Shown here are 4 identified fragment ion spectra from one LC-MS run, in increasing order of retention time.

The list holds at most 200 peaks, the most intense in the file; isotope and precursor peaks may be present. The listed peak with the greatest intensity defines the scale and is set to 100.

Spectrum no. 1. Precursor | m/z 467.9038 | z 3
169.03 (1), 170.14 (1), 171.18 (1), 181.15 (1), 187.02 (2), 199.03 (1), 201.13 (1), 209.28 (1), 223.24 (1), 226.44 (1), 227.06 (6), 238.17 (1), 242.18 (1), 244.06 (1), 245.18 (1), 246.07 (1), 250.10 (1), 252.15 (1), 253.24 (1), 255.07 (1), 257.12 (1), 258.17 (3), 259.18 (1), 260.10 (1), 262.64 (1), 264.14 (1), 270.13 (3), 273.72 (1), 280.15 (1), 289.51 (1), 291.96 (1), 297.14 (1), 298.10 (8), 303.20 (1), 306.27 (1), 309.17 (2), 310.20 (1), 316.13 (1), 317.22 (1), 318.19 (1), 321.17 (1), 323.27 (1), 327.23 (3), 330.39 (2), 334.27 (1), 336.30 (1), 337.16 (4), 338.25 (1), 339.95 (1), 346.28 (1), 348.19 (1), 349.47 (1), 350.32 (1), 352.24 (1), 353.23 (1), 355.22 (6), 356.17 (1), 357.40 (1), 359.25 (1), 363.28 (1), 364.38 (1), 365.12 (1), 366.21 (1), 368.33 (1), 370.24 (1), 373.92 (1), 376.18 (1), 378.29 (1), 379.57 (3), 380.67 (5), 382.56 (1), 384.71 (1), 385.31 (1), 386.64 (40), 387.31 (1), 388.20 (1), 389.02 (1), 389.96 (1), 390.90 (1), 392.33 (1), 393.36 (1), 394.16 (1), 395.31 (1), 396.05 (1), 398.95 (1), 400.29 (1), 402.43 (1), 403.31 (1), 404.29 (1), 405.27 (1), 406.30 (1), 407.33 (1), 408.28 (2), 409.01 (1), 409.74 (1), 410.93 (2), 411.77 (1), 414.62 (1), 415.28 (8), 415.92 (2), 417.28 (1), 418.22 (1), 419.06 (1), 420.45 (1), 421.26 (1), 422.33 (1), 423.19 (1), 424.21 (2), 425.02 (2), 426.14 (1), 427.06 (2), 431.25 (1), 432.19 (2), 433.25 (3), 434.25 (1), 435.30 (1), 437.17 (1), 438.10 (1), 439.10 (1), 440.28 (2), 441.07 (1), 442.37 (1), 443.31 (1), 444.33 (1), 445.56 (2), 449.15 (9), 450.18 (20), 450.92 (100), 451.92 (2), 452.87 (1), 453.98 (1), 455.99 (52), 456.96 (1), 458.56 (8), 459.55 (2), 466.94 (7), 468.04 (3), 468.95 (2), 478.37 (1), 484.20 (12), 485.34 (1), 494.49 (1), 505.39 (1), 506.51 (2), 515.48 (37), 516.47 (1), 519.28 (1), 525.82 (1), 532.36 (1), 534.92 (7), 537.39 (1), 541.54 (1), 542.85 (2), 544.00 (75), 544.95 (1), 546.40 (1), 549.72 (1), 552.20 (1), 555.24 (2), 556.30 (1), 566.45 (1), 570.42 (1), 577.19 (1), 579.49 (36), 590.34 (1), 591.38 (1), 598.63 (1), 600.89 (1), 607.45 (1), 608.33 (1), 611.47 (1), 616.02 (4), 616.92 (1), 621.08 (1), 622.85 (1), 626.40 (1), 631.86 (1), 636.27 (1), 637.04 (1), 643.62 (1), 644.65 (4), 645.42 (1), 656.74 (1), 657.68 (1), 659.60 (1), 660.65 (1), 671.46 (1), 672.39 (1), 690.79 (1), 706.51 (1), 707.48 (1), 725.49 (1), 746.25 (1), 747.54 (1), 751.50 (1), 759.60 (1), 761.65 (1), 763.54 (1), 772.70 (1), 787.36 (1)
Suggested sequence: EDAGEAAVLGADRK
Estimated confidence: 0.99
Molecular formula: C57H96N18O23; Error: -0.0 ppm; Bonds covered: 5 of 13; Order not shown by the fragments: E1-D2, A7-K14
Fragment matches:
415.28 y8++
450.92 y9++
515.48 y10++
544.00 y11++
579.49 y12++
386.64 y12+++
227.06 b2-H2O
298.10 b3-H2O
355.22 b4-H2O
555.24 b6-H2O
356.17 b4-H2O 13C
556.30 b6-H2O 13C

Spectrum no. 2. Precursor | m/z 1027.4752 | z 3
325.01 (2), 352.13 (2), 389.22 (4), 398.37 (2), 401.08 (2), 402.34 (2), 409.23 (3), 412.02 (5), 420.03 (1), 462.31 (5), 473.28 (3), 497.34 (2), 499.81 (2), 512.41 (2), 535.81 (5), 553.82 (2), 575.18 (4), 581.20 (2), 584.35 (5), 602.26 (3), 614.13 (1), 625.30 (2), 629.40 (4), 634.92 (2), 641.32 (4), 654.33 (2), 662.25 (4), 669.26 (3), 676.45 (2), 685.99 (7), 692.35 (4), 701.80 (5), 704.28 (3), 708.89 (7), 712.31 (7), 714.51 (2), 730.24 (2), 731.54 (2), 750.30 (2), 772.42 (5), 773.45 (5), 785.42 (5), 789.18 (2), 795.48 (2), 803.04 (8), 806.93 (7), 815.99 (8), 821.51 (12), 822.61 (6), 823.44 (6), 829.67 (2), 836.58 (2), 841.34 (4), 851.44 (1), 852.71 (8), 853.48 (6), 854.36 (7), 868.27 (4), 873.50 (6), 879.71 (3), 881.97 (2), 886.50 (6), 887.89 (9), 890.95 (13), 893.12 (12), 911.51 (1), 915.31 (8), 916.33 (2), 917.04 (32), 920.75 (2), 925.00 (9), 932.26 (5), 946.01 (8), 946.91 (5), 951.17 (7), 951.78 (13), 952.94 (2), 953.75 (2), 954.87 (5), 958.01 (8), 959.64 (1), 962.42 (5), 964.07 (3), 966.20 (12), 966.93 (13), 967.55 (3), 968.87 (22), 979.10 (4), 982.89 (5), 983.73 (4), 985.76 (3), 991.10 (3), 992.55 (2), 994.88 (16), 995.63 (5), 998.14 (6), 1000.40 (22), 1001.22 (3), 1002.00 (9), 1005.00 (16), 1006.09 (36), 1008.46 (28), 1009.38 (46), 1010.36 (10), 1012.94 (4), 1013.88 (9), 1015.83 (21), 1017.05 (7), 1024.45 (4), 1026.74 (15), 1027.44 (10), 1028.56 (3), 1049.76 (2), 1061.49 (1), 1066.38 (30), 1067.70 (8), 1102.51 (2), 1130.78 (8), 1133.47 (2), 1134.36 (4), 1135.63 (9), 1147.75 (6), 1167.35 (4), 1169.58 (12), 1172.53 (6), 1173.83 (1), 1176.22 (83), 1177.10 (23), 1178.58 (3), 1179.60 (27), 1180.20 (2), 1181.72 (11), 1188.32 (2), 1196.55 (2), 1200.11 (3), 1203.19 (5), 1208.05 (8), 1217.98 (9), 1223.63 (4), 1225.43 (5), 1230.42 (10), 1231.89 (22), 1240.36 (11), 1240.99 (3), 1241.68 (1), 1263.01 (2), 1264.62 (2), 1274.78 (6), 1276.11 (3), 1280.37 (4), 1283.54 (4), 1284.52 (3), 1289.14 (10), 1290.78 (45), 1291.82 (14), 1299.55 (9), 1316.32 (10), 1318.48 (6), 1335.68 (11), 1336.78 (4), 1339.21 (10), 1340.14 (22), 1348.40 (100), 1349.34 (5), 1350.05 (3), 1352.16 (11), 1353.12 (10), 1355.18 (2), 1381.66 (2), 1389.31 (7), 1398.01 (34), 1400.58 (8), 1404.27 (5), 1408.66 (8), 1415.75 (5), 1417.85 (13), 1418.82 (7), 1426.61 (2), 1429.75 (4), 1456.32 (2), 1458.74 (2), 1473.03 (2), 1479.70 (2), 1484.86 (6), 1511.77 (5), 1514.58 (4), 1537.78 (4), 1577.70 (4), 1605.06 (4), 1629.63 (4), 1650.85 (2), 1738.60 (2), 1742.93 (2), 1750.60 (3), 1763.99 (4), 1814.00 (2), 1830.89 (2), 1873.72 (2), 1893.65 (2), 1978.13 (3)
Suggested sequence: ASQVDTQGM(ox)NVTSDSQHVIDEGNEYLVK
Estimated confidence: 0.99
Molecular formula: C127H202N36O51S; Error: -0.1 ppm; Bonds covered: 13 of 27; Order not shown by the fragments: A1-Q3, G8-V11, H17-V18, D20-K28
Fragment matches:
1066.38 y9
1179.60 y10
1415.75 y12
815.99 y14++
873.50 y15++
917.04 y16++
967.55 y17++
1176.22 y21++
1240.36 y22++
1290.78 y23++
1348.40 y24++
1398.01 y25++
602.26 b6
1335.68 b13
1537.78 b15
1339.21 y24-H2O++
712.31 b7-H2O
1230.42 b12-H2O
951.78 b18++ or y8
1336.78 b13 13C

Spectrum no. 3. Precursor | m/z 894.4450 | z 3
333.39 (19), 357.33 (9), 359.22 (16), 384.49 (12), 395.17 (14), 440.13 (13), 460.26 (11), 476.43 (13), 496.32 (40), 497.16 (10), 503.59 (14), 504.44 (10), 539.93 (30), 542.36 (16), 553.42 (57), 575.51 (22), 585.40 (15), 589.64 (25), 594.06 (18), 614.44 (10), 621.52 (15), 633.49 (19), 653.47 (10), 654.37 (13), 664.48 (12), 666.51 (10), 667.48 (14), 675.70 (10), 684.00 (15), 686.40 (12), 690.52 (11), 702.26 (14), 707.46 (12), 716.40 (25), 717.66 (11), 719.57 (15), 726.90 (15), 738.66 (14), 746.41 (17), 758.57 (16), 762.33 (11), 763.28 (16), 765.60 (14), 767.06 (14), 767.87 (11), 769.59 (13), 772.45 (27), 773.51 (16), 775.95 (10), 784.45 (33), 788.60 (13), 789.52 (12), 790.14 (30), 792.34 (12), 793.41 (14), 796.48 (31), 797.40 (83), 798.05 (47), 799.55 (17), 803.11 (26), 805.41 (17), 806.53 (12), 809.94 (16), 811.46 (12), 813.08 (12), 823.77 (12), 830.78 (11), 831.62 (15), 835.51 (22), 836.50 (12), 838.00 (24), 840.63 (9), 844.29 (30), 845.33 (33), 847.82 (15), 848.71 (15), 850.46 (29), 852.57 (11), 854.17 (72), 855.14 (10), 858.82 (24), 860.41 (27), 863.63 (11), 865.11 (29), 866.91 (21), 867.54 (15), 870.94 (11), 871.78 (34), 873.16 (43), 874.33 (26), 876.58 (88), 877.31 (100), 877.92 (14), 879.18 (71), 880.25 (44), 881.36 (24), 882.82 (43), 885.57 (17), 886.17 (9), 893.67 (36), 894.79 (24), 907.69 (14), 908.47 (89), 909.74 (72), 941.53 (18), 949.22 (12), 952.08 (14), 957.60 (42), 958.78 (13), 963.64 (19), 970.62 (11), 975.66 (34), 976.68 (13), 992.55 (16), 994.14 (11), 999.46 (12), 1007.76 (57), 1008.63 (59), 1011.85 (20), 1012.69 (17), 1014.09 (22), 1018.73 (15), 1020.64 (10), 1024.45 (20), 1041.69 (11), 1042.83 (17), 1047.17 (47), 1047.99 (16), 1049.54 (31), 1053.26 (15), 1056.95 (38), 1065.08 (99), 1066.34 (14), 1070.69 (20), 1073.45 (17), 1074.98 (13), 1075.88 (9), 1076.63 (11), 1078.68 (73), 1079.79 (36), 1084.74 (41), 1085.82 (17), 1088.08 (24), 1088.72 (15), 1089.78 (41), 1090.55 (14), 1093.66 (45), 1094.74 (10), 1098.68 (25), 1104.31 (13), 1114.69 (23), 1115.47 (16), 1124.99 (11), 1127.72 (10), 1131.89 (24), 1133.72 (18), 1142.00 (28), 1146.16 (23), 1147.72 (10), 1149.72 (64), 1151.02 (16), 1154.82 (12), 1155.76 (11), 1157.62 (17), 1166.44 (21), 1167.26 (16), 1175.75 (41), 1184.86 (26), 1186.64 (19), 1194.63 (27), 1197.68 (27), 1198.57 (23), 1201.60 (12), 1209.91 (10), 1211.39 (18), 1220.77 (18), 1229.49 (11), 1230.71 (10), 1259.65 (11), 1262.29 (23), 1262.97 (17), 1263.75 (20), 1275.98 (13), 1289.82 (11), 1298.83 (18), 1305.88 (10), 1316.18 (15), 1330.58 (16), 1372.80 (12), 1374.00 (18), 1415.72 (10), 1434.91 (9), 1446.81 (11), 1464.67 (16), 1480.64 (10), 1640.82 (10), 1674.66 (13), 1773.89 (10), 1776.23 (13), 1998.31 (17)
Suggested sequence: ALSETSATTIIGGGDSAAAVNQLGYADK
Estimated confidence: 0.90
Molecular formula: C113H185N31O44; Error: -2.2 ppm; Bonds covered: 13 of 27; Order not shown by the fragments: L2-S6, T8-I10, G12-S16, N21-Q22, Y25-K28
Fragment matches:
496.32 y4
553.42 y5
666.51 y6
908.47 y8
1007.76 y9
1078.68 y10
539.93 y10++
1149.72 y11
1220.77 y12
797.40 y17++
854.17 y18++
1011.85 y21++
1047.17 y22++
1305.88 y27++
975.66 b10
1088.72 b11
767.06 b17++
838.00 b19++
1008.63 b22++
1065.08 b23++
1093.66 b24++
957.60 b10-H2O
1070.69 b11-H2O
1127.72 b12-H2O
1084.74 b24-H2O++
497.16 y4 13C
958.78 b10-H2O 13C
976.68 b10 13C
1079.79 y10 13C

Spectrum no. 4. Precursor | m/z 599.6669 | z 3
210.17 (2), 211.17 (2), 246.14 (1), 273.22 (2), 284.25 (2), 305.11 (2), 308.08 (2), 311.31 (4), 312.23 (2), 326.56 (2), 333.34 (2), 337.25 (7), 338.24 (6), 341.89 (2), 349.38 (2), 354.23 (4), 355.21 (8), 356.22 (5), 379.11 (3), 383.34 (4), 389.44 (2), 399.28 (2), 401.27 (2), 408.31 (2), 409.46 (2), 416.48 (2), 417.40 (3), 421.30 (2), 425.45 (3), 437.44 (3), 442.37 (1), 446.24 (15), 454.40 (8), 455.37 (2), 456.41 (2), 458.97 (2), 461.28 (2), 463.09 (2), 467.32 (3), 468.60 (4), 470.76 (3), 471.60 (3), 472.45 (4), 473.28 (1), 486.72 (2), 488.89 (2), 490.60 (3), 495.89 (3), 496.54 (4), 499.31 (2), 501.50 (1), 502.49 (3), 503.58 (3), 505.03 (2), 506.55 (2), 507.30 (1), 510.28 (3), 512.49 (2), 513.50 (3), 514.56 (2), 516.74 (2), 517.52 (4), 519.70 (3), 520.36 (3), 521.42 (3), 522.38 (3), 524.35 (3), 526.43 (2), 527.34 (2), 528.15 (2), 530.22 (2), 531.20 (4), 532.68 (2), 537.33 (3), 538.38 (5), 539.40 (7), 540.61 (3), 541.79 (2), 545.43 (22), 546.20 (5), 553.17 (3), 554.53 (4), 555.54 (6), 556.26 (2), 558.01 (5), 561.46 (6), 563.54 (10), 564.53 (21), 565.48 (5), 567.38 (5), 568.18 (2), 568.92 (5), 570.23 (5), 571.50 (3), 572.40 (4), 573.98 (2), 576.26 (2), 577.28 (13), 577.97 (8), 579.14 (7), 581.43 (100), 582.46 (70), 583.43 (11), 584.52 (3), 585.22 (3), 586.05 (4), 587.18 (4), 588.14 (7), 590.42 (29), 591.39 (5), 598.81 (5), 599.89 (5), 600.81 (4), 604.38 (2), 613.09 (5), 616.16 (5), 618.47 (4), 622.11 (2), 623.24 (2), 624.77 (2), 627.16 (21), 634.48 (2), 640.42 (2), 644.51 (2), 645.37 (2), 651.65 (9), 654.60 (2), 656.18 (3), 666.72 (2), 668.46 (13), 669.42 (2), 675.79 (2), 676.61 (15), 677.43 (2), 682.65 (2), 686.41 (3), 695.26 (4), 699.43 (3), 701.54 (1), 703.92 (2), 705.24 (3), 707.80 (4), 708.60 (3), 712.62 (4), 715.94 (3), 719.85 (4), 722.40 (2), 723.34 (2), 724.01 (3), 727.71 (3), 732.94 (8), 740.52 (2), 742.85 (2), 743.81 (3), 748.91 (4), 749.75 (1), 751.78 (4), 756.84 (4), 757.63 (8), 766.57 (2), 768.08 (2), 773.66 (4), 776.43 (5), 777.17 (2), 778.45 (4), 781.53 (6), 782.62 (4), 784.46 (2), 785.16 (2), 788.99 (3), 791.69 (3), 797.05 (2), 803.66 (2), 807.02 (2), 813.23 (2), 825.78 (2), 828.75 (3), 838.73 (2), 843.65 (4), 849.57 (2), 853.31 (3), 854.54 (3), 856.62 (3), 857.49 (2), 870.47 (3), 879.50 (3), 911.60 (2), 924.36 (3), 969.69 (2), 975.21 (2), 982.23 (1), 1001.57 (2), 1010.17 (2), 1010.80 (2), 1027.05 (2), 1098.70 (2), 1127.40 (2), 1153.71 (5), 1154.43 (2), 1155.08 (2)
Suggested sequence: ALVVLADNDQNVVLSAR
Estimated confidence: 0.90
Molecular formula: C77H133N23O26; Error: -0.2 ppm; Bonds covered: 7 of 16; Order not shown by the fragments: A1-V4, D7-N8, D9-N11, L14-R17
Fragment matches:
446.24 y4
545.43 y5
644.51 y6
1001.57 y9
651.65 y12++
383.34 b4
567.38 b6
577.28 b11++
627.16 b12++
676.61 b13++
355.21 a4
568.18 b6 13C

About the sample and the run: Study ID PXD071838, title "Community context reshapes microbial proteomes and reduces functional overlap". Seven gut bacterial species were grown in YCFA medium with wheat straw fiber or fructose as single cultures, pairwise cultures and four-member consortia to test how community partners reshape each species' proteome. Cell pellets and culture supernatants were profiled by GeLC-MS/MS or fractionated shotgun proteomics. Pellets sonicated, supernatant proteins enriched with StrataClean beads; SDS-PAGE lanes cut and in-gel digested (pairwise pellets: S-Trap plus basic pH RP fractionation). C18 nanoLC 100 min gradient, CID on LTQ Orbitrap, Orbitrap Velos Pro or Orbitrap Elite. Cleavage enzyme: trypsin. Peptides were fragmented with CID. Expect fragment mass errors of up to 0.5 m/z.